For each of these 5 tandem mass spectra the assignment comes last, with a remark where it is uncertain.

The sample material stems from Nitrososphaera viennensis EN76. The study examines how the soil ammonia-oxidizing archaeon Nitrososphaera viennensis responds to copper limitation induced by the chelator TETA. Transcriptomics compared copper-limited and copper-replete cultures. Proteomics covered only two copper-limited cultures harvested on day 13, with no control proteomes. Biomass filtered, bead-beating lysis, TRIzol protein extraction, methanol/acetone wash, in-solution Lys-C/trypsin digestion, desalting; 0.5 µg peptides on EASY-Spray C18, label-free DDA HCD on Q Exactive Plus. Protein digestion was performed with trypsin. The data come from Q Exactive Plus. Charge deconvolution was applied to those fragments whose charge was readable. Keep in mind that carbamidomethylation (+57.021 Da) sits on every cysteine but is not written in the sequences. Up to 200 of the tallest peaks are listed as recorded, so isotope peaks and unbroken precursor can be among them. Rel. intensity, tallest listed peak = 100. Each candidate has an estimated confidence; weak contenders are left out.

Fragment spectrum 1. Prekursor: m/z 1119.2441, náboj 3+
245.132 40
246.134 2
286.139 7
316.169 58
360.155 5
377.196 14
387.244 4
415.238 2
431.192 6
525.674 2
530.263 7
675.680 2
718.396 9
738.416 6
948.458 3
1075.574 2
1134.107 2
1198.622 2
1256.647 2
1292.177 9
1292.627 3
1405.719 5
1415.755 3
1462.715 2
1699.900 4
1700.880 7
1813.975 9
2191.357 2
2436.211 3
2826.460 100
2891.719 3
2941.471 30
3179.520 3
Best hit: MLAVDPFADENNLILHFLINKNDILDMAR - probable
Mods: none
Share of listed intensity explained: 84%
Peak labels: {"245.132": "b2", "246.134": "b2 isotope", "286.139": "internal AVD", "316.169": "b3", "360.155": "internal DPF", "377.196": "y3", "387.244": "a4", "415.238": "b4", "431.192": "internal DPFA", "530.263": "b5", "718.396": "y6", "1075.574": "y9", "1134.107": "y19^2+", "1198.622": "y20^2+", "1415.755": "y12", "1462.715": "y25-NH3^2+", "1699.900": "y14", "2826.460": "y24", "2941.471": "y25"}

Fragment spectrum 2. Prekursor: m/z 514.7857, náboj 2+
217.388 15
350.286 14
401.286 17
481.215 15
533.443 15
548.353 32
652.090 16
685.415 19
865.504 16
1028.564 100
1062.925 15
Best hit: AGTNHFIIR - probable
Mods: none
Share of listed intensity explained: 67%
Peak labels: {"401.286": "y3", "481.215": "b5", "548.353": "y4", "685.415": "y5", "1028.564": "parent"}

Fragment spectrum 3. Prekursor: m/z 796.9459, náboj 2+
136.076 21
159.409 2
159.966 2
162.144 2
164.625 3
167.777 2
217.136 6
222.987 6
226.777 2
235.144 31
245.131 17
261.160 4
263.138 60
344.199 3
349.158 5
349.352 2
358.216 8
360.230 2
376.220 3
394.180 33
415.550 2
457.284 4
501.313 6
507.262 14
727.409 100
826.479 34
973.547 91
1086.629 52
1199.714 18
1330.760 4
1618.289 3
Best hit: YVMLLFVPEGLVGR - confident
Mods: none
Share of listed intensity explained: 92%
Peak labels: {"136.076": "immonium Y", "235.144": "a2", "245.131": "b2-H2O", "261.160": "internal LF", "263.138": "b2", "344.199": "internal VML", "358.216": "internal MLL", "360.230": "internal LFV", "394.180": "b3", "457.284": "internal VMLL", "501.313": "y5", "507.262": "b4", "727.409": "y7", "826.479": "y8", "973.547": "y9", "1086.629": "y10", "1199.714": "y11", "1330.760": "y12"}

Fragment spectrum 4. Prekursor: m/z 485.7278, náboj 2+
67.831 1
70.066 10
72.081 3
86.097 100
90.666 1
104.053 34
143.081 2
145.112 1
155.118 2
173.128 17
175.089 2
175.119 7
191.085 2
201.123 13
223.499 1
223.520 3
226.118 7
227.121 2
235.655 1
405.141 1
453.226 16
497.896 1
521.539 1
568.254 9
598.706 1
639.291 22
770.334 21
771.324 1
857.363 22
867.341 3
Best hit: LSMADFMR - confident
Mods: none
Share of listed intensity explained: 85%
Peak labels: {"86.097": "immonium L/I", "104.053": "immonium M", "173.128": "a2", "175.119": "y1", "201.123": "b2", "405.141": "internal SMAD", "453.226": "y3", "568.254": "y4", "639.291": "y5", "770.334": "y6", "857.363": "y7"}

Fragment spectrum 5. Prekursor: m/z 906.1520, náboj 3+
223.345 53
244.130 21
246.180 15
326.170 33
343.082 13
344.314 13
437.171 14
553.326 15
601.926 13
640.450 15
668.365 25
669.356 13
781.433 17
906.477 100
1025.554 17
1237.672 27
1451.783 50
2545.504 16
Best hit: KDPVEVIQDAAVSAADYSKELAGLVK - possible
Peak labels: {"244.130": "b2", "246.180": "y2", "326.170": "b6-NH3^2+", "437.171": "internal ADYS", "668.365": "b6", "781.433": "b7", "1451.783": "y14"}